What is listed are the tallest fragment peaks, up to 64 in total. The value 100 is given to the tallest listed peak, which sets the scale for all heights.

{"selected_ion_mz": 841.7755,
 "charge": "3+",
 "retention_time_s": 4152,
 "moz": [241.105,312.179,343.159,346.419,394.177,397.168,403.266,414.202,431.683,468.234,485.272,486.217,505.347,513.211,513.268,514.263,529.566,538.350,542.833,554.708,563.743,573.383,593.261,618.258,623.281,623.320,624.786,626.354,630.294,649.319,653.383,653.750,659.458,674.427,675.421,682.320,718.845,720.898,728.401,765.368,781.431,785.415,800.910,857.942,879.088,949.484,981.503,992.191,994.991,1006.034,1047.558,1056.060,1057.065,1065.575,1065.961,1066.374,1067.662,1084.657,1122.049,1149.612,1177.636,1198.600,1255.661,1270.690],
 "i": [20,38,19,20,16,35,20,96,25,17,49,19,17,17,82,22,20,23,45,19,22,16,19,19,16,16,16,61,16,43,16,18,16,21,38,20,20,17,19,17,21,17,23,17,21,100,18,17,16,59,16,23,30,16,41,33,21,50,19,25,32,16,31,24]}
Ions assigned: 312.179: y2 +HR | 538.350: y4 +LL | 653.383: y5 +D | 781.431: y6 +Q | 1255.661: y10 | 949.484: y16(2+) | 1006.034: y17(2+) +I | 343.159: b3 +[+57.0215]-LGD | 414.202: b4 +A | 513.268: b5 +V | 626.354: b6 +I | 485.272: a5
ID: [+57.0215]-LGDAVIWGTGQLFQAQQDLLHR
Assignment confidence: 40%
Lower-ranked matches: none of these - 60%
Neutral mass: 2522.305 Da

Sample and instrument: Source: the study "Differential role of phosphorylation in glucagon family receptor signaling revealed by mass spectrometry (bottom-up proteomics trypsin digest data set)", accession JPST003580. Sample source (organism): Homo sapiens. FreeStyle 293-F lysates; anti-FLAG (or streptavidin) enrichment on AssayMap Bravo; reduction, alkylation, trypsin/Lys-C digest; nanoElute C18 80 min gradient on timsTOF Pro, DDA-PASEF and DIA-PASEF; Mascot search and Skyline quantification. Sample conditions: strain: FreeStyle 293-F; material: cells; treatment: biotinylated GCGR antagonist; dose: 1 µM; time: 10 min. Proteolytic enzyme: trypsin.